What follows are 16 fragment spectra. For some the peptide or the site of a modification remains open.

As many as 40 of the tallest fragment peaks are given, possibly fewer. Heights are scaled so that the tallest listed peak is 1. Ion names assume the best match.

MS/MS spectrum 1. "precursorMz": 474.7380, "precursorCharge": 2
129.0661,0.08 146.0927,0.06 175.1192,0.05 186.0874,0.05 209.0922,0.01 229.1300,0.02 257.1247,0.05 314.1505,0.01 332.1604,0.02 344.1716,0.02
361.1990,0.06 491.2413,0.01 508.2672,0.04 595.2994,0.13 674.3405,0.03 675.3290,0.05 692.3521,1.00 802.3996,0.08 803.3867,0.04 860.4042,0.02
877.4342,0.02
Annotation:
y5	692.3521
y4	595.2994
y6-18	802.3996
b2	129.0661
y2	361.1990
y5-17	675.3290
int(GQ)	186.0874
b3	257.1247
y1	175.1192
y3	508.2672
y6-17	803.3867
y5-18	674.3405
a3	229.1300
y2-17	344.1716
y7-17	860.4042
y7	877.4342
int(PSF)	332.1604
int(PSF-18)	314.1505
y3-17	491.2413
Interpretation: AGQPSFWR
Probability correct: 99%
Modified residues: none | Monoisotopic mass: 947.4613 Da | Mass error: +0.1 ppm | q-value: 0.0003

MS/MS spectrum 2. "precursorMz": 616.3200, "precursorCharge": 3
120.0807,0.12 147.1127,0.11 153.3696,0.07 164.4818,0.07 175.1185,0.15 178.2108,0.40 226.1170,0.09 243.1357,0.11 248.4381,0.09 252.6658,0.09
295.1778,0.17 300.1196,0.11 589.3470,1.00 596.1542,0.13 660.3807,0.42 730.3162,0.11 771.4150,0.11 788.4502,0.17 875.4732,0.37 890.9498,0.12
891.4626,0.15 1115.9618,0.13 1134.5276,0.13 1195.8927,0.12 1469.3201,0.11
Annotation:
y5	589.3470
y6	660.3807
y8	875.4732
y5^2+	295.1778
y7	788.4502
y1	175.1185
Imm-F	120.0807
y7-17	771.4150
Interpretation: ISLAGGVENMSQAPFAVR
Probability correct: 90%
Modified residues: none | Monoisotopic mass: 1845.9407 Da | Mass error: -1.4 ppm | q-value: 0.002 | Protein's organism: Trichoplusia ni

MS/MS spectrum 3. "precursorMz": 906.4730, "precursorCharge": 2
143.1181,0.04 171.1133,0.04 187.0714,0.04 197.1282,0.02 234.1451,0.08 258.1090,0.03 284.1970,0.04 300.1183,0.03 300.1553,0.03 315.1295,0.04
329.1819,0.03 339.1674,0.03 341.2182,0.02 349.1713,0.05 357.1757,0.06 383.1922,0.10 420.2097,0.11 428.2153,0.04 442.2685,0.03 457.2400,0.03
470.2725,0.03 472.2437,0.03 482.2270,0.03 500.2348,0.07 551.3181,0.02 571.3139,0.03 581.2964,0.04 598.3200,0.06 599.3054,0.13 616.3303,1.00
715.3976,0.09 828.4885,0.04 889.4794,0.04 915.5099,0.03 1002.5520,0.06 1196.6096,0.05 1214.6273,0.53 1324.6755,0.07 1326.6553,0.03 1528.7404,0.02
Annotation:
y6	616.3303
y12	1214.6273
y6-17	599.3054
y4	420.2097
int(PVAD)	383.1922
y7	715.3976
y2	234.1451
y13-18	1324.6755
int(PDSSL)	500.2348
b6	598.3200
y10	1002.5520
y3	349.1713
b12	1196.6096
int(GE)	187.0714
int(GEQ)	315.1295
b2	171.1133
int(IGEQ)	428.2153
b6-17	581.2964
b3	284.1970
y8	828.4885
a2	143.1181
y9	915.5099
int(IGE)	300.1553
int(PDS)	300.1183
int(EQ)	258.1090
b4	341.2182
y15	1528.7404
int(VP)	197.1282
Interpretation: GLIGEQPDSSLVPVADSK
Probability correct: 99%
Modified residues: none | Monoisotopic mass: 1810.9313 Da | Mass error: +0.1 ppm | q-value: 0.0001 | Protein's organism: Trichoplusia ni

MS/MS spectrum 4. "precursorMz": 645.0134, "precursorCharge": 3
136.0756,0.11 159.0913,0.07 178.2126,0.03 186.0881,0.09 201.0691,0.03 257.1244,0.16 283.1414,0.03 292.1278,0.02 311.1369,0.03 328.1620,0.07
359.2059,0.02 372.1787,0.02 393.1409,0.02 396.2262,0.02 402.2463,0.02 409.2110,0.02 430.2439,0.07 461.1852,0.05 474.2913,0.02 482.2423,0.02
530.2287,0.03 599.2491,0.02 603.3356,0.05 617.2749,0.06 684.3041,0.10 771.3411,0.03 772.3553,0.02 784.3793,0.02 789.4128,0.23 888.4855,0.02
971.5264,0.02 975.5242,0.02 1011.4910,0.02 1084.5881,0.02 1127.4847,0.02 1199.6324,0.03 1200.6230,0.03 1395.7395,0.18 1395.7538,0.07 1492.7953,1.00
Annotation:
y13	1492.7953
y12	1395.7395
b3	257.1244
Imm-Y	136.0756
b2	186.0881
b4	328.1620
y4	430.2439
b4-17	311.1369
y10	1199.6324
y3	359.2059
int(PPVD)	409.2110
y9	1084.5881
int(YQ)	292.1278
Interpretation: ANAALPPVDLYQHLAPSR
Probability correct: 99%
Modified residues: none | Monoisotopic mass: 1932.0217 Da | Mass error: -1.7 ppm | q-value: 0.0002 | Protein's organism: Trichoplusia ni

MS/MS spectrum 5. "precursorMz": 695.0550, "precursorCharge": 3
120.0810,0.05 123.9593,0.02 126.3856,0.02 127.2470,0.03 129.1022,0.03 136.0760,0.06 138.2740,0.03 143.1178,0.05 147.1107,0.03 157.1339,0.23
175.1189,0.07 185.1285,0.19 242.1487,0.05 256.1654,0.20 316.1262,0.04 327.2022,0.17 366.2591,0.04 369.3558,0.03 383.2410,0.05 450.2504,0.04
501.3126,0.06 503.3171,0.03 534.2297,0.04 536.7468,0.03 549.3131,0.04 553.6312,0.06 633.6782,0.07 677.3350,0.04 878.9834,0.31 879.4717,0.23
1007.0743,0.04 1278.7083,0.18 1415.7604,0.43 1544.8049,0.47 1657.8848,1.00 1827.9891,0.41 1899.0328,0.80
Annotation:
y16	1657.8848
y19	1899.0328
y15	1544.8049
y14	1415.7604
y18	1827.9891
y17^2+	878.9834
a2	157.1339
b3	256.1654
b2	185.1285
y13	1278.7083
b4	327.2022
y19^3+	633.6782
y1	175.1189
y5	501.3126
int(AAV)	242.1487
Interpretation: AIAAVLEHALHAGRGDAAALR
Probability correct: 90%
Modified residues: none | Monoisotopic mass: 2082.1447 Da | Mass error: -0.7 ppm | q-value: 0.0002 | Protein's organism: Trichoplusia ni

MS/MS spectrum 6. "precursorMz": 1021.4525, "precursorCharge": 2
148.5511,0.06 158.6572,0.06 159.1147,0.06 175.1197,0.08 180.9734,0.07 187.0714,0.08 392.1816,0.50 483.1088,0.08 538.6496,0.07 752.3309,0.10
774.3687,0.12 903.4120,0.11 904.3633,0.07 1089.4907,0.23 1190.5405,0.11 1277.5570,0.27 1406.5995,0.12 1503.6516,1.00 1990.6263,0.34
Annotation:
y15	1503.6516
b3	392.1816
y13	1277.5570
y11	1089.4907
y14	1406.5995
y8	774.3687
y9	903.4120
y12	1190.5405
y15^2+	752.3309
y1	175.1197
int(GE)	187.0714
Interpretation: IYDFPESTGEEGEAAEAAR
Probability correct: 99%
Modified residues: none | Monoisotopic mass: 2040.8912 Da | Mass error: -0.4 ppm | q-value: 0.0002 | Protein's organism: Trichoplusia ni

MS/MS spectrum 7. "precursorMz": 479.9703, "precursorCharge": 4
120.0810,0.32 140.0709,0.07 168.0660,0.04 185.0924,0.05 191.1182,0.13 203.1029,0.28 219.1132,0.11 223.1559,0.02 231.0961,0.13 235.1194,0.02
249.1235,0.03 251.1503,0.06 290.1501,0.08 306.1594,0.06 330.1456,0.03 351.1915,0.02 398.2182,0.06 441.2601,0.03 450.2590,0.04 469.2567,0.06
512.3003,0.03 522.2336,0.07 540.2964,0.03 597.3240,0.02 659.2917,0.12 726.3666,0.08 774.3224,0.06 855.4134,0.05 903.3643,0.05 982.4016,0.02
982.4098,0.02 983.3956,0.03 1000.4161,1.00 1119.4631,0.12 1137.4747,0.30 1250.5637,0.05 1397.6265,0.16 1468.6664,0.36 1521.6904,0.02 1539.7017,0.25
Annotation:
y8	1000.4161
y12	1468.6664
Imm-F	120.0810
y9	1137.4747
a2	203.1029
y13	1539.7017
y11	1397.6265
int(FA-28)	191.1182
b2	231.0961
y9-18	1119.4631
y5	659.2917
int(FA)	219.1132
int(FAA)	290.1501
y4	522.2336
y2	306.1594
int(LH)	251.1503
int(AFLH)	469.2567
y6	774.3224
int(FLH)	398.2182
y10	1250.5637
y7	903.3643
y8-17	983.3956
int(LH-28)	223.1559
y8-18	982.4016
int(HP)	235.1194
y13-18	1521.6904
Interpretation: TEFAAFLHPEDHSEMR
Probability correct: 99%
Modified residues: none | Monoisotopic mass: 1915.8523 Da | Mass error: -0.1 ppm | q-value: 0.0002

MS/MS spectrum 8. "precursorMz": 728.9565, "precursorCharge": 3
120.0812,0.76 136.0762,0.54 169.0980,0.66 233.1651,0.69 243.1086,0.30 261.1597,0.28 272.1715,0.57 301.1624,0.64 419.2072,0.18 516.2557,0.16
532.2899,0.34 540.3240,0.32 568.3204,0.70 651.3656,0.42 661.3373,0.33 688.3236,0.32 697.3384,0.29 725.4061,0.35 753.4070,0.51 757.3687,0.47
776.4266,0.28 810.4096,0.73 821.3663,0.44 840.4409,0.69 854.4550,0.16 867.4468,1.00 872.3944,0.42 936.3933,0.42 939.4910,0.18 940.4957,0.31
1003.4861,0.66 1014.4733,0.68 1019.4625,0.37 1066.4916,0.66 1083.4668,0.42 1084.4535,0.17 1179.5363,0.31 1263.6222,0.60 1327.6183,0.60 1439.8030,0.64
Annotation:
Imm-F	120.0812
a2	233.1651
y2	272.1715
y6-64	757.3687
y6	821.3663
y7	936.3933
y7-64	872.3944
y8	1083.4668
y8-64	1019.4625
y4	532.2899
y5	661.3373
b2	261.1597
y3	419.2072
Interpretation: FLTGDTM(ox)C(cam)C(cam)FDC(cam)ELM(ox)PR
Probability correct: 99%
Modified residues: oxidation on M7, carbamidomethylation on C8, carbamidomethylation on C9, carbamidomethylation on C12 and oxidation on M15 | Monoisotopic mass: 2183.8454 Da | Mass error: +1.0 ppm | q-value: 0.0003

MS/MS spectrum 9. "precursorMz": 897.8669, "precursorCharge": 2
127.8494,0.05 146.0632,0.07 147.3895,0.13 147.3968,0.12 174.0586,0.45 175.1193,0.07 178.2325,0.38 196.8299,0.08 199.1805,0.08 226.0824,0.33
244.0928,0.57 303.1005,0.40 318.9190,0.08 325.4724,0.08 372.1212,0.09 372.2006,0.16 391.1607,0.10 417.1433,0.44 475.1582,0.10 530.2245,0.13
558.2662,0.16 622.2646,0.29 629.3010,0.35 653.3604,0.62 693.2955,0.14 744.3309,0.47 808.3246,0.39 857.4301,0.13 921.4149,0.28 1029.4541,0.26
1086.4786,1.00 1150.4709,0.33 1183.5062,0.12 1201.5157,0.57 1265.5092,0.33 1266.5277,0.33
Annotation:
y11-64	1086.4786
int(DAG)	244.0928
y7-64	744.3309
b1	174.0586
b3	417.1433
b2	303.1005
y7	808.3246
y6-64	629.3010
y11	1150.4709
y12	1265.5092
y5	622.2646
y8	921.4149
y10-64	1029.4541
y5-64	558.2662
y3-64	372.2006
y6	693.2955
b4	530.2245
a1	146.0632
y1	175.1193
Interpretation: (ac)-MENLDGGDIDAGENM(ox)R
Probability correct: 99%
Modified residues: acetylation on the N-terminus and oxidation on M15 | Monoisotopic mass: 1793.7196 Da | Mass error: -0.2 ppm | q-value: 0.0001 | Protein's organism: Trichoplusia ni

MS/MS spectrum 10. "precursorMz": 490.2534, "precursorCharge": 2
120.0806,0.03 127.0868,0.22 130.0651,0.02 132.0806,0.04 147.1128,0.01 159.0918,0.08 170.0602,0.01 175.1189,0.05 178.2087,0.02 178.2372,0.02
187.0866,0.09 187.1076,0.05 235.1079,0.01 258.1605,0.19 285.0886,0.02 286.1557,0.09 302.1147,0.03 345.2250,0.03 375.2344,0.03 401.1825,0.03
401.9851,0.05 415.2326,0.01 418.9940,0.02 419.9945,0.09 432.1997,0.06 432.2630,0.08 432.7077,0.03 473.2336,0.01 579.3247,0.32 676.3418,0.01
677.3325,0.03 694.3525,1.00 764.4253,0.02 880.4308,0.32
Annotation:
y6	694.3525
y7	880.4308
y5	579.3247
a2	258.1605
b2	286.1557
Imm-W	159.0918
y1	175.1189
int(WD)	302.1147
b3	401.1825
y3	345.2250
Imm-F	120.0806
y6-17	677.3325
int(FS)	235.1079
y4-17	415.2326
y6-18	676.3418
Interpretation: VWDFSGLR
Probability correct: 99%
Modified residues: none | Monoisotopic mass: 978.4923 Da | Mass error: -0.1 ppm | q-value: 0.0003

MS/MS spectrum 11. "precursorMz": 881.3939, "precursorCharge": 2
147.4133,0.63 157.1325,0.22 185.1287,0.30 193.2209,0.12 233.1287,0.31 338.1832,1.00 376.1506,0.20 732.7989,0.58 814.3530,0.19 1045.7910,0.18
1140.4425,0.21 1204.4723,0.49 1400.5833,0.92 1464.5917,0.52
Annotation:
y2	338.1832
y11-64	1400.5833
y11^2+	732.7989
y11	1464.5917
y9	1204.4723
b2	185.1287
a2	157.1325
int(PYD)	376.1506
y6	814.3530
Interpretation: ALLPYDQM(ox)TMEDYR
Probability correct: 85%
Modified residues: oxidation on M8 | Monoisotopic mass: 1760.7750 Da | Mass error: -1.0 ppm | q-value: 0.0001 | Protein's organism: Trichoplusia ni

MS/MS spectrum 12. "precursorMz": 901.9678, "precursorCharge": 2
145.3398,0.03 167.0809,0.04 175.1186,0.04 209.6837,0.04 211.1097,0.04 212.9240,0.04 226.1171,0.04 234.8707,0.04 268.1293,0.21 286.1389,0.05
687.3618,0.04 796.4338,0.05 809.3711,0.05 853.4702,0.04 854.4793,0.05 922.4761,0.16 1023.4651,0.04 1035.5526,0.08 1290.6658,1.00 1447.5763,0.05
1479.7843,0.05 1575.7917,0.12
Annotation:
y11	1290.6658
int(PST-18)	268.1293
y7	922.4761
y14	1575.7917
y8	1035.5526
int(PST)	286.1389
y6	809.3711
y12-18^2+	687.3618
y1	175.1186
b2-17	211.1097
Interpretation: LNPSTPSAILEDNIYR
Probability correct: 90%
Modified residues: none | Monoisotopic mass: 1801.9210 Da | Mass error: +0.0 ppm | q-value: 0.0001 | Protein's organism: Trichoplusia ni

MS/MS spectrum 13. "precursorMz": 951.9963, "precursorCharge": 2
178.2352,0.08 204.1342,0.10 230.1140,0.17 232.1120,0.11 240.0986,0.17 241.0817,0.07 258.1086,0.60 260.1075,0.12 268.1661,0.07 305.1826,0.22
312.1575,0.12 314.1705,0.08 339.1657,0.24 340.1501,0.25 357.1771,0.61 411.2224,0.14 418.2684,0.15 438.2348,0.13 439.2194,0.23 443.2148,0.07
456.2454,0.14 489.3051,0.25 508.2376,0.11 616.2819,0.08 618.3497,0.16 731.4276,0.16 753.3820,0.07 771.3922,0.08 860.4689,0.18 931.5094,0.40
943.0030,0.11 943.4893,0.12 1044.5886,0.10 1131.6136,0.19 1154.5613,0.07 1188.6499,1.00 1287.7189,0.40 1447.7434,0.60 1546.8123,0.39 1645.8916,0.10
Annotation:
y12	1188.6499
b3	357.1771
b2	258.1086
y14	1447.7434
y13	1287.7189
y9	931.5094
y15	1546.8123
y5	489.3051
b3-17	340.1501
b3-18	339.1657
b4-17	439.2194
y3	305.1826
y11	1131.6136
y8	860.4689
b2-18	240.0986
a2	230.1140
y7	731.4276
y6	618.3497
y4	418.2684
b4	456.2454
b4-18	438.2348
p-17^2+	943.4893
int(VC(cam))	260.1075
int(VC(cam)-28)	232.1120
p-18^2+	943.0030
y16	1645.8916
y2	204.1342
y10	1044.5886
b5	616.2819
int(IAE)	314.1705
b2-17	241.0817
b11-18	1154.5613
int(AELE)	443.2148
Interpretation: QEVVC(cam)VGSIAELEALTGK
Probability correct: 99%
Modified residues: carbamidomethylation on C5 | Monoisotopic mass: 1901.9768 Da | Mass error: +0.6 ppm | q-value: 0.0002

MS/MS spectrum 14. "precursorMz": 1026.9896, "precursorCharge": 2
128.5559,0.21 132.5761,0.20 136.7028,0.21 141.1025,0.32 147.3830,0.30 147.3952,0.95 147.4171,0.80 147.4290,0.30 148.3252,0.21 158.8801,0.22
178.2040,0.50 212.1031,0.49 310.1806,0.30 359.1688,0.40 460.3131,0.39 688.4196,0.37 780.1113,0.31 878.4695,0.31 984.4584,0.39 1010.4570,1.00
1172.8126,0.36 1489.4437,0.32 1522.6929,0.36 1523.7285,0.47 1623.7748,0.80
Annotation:
y15	1623.7748
int(PNF)	359.1688
y4	460.3131
y6	688.4196
y14	1522.6929
a2	141.1025
Interpretation: APNFTSNSSSQEDIDSLLK
Probability correct: 60%

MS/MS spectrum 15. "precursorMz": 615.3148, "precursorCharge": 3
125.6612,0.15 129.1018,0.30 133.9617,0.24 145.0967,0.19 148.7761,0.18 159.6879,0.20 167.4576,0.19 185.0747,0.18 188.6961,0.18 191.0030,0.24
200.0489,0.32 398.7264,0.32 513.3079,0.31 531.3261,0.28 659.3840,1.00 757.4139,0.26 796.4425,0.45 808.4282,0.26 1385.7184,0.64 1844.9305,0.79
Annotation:
y6	659.3840
y12	1385.7184
y7	796.4425
y7^2+	398.7264
y5	531.3261
y13^2+	757.4139
Interpretation: NDTKEDVFVHQTAIAR
Probability correct: 90%
Modified residues: none | Monoisotopic mass: 1842.9224 Da | Mass error: +0.1 ppm | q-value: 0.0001

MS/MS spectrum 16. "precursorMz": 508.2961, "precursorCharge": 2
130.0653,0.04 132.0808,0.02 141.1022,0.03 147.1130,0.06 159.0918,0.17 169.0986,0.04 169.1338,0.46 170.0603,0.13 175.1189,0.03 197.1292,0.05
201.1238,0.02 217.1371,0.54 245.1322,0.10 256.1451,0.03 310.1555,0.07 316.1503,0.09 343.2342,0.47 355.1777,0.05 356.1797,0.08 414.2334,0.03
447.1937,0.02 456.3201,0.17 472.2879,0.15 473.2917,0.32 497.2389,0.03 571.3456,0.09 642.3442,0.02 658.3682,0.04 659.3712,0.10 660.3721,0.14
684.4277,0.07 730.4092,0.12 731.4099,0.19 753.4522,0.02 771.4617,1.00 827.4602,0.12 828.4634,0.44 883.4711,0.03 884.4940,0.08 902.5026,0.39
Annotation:
y7	771.4617
a2	217.1371
y3	343.2342
int(PV-28)	169.1338
y8	902.5026
y4	456.3201
b2	245.1322
int(SLD)	316.1503
y5	571.3456
y8-18	884.4940
y6	684.4277
y1	147.1130
int(PV)	197.1292
y7-18	753.4522
int(SL)	201.1238
int(MSLD)	447.1937
Interpretation: IMSLDLPVK
Probability correct: 99%
Modified residues: none | Monoisotopic mass: 1014.5784 Da | Mass error: -0.7 ppm | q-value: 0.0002

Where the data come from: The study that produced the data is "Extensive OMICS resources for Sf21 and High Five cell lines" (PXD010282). The study covers Spodoptera frugiperda and Trichoplusia ni. Proteolysis was carried out with trypsin. Fragments with a clear isotope pattern were recalculated as singly charged ions.